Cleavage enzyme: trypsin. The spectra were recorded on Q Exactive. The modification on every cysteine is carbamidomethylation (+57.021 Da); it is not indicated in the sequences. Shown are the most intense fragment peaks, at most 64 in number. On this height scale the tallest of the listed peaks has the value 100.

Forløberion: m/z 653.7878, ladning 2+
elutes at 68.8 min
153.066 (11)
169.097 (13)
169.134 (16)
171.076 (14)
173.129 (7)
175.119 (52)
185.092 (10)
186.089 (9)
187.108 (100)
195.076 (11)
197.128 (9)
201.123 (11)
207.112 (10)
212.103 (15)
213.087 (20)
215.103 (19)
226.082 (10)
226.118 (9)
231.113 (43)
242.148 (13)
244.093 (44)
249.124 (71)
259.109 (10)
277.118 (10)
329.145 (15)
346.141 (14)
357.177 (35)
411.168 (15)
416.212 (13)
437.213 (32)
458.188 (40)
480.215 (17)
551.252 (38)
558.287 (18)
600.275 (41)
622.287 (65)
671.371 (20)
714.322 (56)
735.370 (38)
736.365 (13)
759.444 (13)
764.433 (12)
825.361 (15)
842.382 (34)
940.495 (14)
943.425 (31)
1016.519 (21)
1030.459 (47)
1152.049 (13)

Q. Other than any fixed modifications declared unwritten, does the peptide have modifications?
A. No modification to report.

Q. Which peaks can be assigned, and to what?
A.
175.119  y1
437.213  y3
600.275  y4
714.322  y5
842.382  y6
943.425  y7
1030.459  y8
277.118  b2
825.361  y6-NH3
259.109  b2-H2O
346.141  b3-H2O
249.124  a2

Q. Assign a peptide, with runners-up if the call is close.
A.
* EFSTQNYFDR (prob. 0.99)

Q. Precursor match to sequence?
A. Taking 653.7886 as the calculated m/z, the error equals -1.2 ppm.

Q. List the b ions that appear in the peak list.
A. b2.

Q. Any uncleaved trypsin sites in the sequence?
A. Count: 0.